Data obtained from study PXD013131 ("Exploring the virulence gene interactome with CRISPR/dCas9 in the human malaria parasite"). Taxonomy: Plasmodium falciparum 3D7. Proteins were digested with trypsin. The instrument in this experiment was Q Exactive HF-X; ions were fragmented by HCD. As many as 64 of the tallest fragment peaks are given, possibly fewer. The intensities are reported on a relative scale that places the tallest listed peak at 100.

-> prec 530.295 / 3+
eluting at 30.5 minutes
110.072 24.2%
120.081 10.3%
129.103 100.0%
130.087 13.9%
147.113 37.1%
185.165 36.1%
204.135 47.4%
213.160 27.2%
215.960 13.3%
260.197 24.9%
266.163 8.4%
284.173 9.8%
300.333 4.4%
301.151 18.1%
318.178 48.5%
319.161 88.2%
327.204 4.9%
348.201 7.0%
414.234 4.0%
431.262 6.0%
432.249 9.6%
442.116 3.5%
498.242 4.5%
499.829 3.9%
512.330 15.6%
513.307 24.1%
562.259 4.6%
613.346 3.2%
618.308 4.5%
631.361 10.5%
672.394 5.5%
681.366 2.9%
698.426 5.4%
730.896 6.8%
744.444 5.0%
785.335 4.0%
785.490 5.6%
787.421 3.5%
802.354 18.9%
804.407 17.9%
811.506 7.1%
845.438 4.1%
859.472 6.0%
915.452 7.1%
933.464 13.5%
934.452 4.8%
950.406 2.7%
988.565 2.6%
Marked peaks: y1 at 147.113; y2 at 284.173; y5 at 631.361; y6 at 744.444; y7 at 859.472; y13²⁺ at 730.896; b8 at 845.438; y1-H2O at 129.103; y1-NH3 at 130.087; y2-H2O at 266.163; y5-H2O at 613.346; immonium H at 110.072; immonium F at 120.081
Sequence: KTGEVSKDISFLHK - probable, 90%
Chemical formula: C71H117N19O22
Share of listed intensity explained: 32%
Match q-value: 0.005
Species: Plasmodium falciparum
Order not shown by the fragments: T2-K7, S10-L12